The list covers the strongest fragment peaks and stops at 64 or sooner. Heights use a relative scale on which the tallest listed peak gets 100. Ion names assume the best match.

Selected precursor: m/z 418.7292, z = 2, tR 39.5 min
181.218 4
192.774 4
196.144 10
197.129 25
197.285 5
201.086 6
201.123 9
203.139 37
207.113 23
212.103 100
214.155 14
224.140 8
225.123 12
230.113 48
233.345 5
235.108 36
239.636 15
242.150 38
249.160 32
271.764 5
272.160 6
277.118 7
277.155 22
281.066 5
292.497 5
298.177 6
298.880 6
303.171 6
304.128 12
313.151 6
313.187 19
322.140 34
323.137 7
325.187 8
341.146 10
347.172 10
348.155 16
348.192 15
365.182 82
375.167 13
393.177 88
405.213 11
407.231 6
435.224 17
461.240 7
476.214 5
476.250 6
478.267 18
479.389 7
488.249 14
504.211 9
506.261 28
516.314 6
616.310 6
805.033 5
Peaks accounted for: 203.14 (y2), 230.11 (b3), 393.18 (b4), 506.26 (b5), 313.19 (y3-H2O), 212.10 (b3-H2O), 375.17 (b4-H2O), 488.25 (b5-H2O), 616.31 (b6-H2O), 365.18 (a4), 478.27 (a5), 304.13 (SAY-H2O internal), 322.14 (SAY internal), 348.19 (AYI internal), 405.21 (YIQ internal), 435.22 (SAYI internal), 476.25 (AYIQ internal)
Putative peptide: ASAYIQIA
ID confidence: fairly high, 90%
Molecular formula: C38H61N9O12 | Monoisotopic mass: 835.4440 Da | Error: -0.1 ppm | Bond coverage: 4 of 7 | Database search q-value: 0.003 | From protein: Rubrerythrin (CT1327, Q8KCT4) | Species: Chlorobaculum tepidum | Measured neutral mass: 835.444 Da

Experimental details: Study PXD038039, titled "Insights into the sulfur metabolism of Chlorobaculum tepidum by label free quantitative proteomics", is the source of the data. Taxonomy: Chlorobaculum tepidum TLS. Sample conditions: material: extracellular sulfur globules; time: 20 hours post incubation. The proteins underwent trypsin digestion. Fragmentation technique: HCD.